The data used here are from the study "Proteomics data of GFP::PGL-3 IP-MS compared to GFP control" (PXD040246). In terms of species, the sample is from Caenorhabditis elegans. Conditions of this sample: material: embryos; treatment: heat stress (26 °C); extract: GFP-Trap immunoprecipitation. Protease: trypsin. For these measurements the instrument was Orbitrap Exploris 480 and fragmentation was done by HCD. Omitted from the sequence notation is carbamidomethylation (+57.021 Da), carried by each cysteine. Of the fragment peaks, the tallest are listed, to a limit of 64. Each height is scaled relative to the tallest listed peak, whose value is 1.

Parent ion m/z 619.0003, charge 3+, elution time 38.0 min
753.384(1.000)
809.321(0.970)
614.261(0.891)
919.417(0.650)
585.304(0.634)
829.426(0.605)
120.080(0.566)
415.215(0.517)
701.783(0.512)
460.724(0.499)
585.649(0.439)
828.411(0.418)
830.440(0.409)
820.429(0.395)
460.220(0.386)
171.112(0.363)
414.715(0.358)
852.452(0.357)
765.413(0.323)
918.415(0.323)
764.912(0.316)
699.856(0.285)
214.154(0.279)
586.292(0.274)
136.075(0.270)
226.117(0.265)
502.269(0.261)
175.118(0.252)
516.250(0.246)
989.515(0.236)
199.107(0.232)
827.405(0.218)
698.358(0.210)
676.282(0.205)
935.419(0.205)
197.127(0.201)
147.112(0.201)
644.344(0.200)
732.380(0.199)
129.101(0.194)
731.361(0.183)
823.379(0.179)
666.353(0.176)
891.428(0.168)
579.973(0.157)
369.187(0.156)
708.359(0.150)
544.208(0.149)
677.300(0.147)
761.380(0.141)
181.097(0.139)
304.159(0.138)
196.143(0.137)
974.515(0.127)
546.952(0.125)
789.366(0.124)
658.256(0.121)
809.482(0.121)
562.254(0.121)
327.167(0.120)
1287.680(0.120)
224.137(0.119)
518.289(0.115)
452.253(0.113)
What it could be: {"TPQIQGLQHVSLQSYR": "confident"}
Calculated monoisotopic mass: 1853.9748 Da | Precursor error: +2.3 ppm | Explained intensity: 27% | Bond coverage: 8 of 15 | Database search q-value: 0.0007 | From protein: tRNA-uridine aminocarboxypropyltransferase 1 (CELE_Y53C12A.10, B7WNB4) | Protein's organism: Caenorhabditis elegans | Observed mass: 1853.979 Da | Order taken from the database: T1-P2, I4-Q5, G6-Q8, L12-Y15
Fragment assignments: y6 = 753.384; y14-NH3(2+) = 820.429; a2 = 171.112; y7 = 852.452; y13(2+) iso1 = 765.413; y13(2+) = 764.912; y12-NH3(2+) = 699.856; imm(Y) = 136.075; b9(2+) = 502.269; y1 = 175.118; y8 = 989.515; b2 = 199.107; y11(2+) = 644.344; y5 = 666.353; b2-H2O = 181.097; b3 = 327.167; y11 = 1287.680